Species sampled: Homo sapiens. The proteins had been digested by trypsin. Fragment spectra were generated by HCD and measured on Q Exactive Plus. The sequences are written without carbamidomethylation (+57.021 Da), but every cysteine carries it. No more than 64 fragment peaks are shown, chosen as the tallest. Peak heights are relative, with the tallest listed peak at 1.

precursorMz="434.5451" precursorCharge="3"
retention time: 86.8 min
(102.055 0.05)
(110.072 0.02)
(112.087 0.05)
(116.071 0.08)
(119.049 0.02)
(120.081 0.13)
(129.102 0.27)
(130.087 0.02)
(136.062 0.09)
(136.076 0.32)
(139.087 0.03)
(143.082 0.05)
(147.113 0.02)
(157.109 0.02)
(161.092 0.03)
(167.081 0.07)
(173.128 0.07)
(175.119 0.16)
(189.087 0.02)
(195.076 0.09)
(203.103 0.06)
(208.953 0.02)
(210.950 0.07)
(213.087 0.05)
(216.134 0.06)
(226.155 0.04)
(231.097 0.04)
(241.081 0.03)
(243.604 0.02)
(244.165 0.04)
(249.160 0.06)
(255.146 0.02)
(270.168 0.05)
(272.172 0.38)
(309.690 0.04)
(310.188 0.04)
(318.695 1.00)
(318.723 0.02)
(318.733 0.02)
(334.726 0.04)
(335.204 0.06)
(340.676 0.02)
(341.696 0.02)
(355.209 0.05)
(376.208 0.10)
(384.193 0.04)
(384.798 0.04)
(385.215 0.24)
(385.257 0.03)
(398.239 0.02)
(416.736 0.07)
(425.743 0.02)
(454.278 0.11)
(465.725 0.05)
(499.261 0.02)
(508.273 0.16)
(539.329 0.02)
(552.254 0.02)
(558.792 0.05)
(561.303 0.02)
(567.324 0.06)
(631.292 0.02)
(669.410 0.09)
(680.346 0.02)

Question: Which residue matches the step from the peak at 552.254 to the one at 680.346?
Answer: The gap comes to 128.092. The residue that fits is lysine (K), residue mass 128.095.

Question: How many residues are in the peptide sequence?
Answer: 10 residues.

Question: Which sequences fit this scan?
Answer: EELYSKVT(ph)PR (very strong)

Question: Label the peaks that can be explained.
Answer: 102.055 is a(1) | 112.087 is immonium R-NH3 | 136.076 is immonium Y | 157.109 is y(1)-H2O | 175.119 is y(1) | 231.097 is a(2) | 241.081 is b(2)-H2O | 255.146 is y(2)-NH3 | 272.172 is y(2) | 335.204 is y(6)-H3PO4++ | 340.676 is y(5)++ | 355.209 is y(3)-H3PO4 | 384.193 is y(6)++ | 416.736 is y(7)-H3PO4++ | 454.278 is y(4)-H3PO4 | 465.725 is y(7)++ | 552.254 is y(4) | 669.410 is y(6)-H3PO4 | 680.346 is y(5)